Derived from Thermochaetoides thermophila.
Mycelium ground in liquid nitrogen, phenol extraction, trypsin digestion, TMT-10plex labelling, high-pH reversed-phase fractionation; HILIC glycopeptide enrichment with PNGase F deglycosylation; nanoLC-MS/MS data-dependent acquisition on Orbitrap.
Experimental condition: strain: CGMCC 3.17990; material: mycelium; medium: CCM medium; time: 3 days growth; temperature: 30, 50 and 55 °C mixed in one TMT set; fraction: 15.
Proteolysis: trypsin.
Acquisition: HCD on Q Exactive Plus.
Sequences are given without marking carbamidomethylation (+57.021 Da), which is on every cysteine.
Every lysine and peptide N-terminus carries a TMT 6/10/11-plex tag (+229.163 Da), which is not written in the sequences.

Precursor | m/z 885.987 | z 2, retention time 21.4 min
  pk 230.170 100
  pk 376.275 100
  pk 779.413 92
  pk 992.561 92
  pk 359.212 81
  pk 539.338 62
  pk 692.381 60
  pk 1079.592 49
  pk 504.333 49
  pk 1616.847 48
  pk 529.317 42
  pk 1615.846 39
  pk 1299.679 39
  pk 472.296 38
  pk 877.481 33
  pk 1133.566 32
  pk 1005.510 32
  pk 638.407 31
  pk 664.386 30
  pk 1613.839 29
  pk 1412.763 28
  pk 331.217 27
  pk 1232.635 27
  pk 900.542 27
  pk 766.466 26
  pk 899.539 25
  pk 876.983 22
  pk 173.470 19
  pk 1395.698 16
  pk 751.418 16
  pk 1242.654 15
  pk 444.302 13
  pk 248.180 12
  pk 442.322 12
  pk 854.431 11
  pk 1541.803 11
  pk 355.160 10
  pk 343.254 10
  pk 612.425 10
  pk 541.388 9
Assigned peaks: cleaved tag at 230.170; y1 at 376.275; b5 at 779.413; y6 at 992.561; b1 at 359.212; y2 at 539.338; b4 at 692.381; y7 at 1079.592; b3 at 529.317; y9 at 1299.679; b2 at 472.296; p-NH3^2 at 877.481; b8 at 1133.566; b7 at 1005.510; y3 at 638.407; a4 at 664.386; y10 at 1412.763; a1 at 331.217; b9 at 1232.635; y4 at 766.466; p-H2O^2 at 876.983; b10 at 1395.698; a5 at 751.418; y8 at 1242.654; a2 at 444.302; PEQ internal at 355.160
Ranked matches:
#1 ELGYSPEQVYK (0.99)
Chemical formula: C76[13C]8H129N15[15N]2O24
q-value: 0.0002
Stretches of unproven order: P6-E7